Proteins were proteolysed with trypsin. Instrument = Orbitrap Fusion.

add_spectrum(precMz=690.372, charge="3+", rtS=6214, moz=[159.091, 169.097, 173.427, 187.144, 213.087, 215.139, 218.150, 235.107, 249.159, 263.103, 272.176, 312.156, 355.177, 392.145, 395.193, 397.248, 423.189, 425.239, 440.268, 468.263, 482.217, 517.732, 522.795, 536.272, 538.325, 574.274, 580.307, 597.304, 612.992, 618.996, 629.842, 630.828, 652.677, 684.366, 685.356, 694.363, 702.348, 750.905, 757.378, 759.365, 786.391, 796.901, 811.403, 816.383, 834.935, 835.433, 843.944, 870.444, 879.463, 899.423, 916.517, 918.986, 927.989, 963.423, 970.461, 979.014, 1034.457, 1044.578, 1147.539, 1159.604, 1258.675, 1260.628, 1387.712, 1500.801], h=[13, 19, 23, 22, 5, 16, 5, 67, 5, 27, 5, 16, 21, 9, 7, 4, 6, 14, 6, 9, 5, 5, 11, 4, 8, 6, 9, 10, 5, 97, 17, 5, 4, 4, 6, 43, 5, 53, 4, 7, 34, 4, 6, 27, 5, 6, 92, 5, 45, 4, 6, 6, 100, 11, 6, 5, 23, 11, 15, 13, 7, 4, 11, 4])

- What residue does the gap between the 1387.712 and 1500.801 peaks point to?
  That is a gap of 113.089, so it matches leucine or isoleucine (L/I) (residue mass 113.084).

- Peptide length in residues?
  Number of residues: 18.

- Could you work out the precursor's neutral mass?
  2068.094 Da, calculated as (m/z − 1.00728) × 3.

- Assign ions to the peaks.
  159.09 [immonium W], 169.10 [int PA], 187.14 [a(2)], 215.14 [b(2)], 355.18 [int PAW], 468.26 [int PAWL], 522.80 [y(9)++], 580.31 [y(10)++], 597.30 [int PAWLE], 619.00 [y(16)+++], 629.84 [y(11)++], 652.68 [y(17)+++], 684.37 [precursor-H2O+++], 685.36 [y(12)-H2O++], 694.36 [y(12)++], 750.91 [y(13)++], 834.94 [y(14)-H2O++], 835.43 [y(14)-NH3++], 843.94 [y(14)++], 879.46 [y(15)++], 916.52 [y(8)], 918.99 [y(16)-H2O++], 927.99 [y(16)++], 1044.58 [y(9)], 1159.60 [y(10)], 1258.68 [y(11)], 1387.71 [y(12)], 1500.80 [y(13)]

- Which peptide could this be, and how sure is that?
  LTPAWLEVDQENLRGTVK
Estimated confidence: very strong, 99%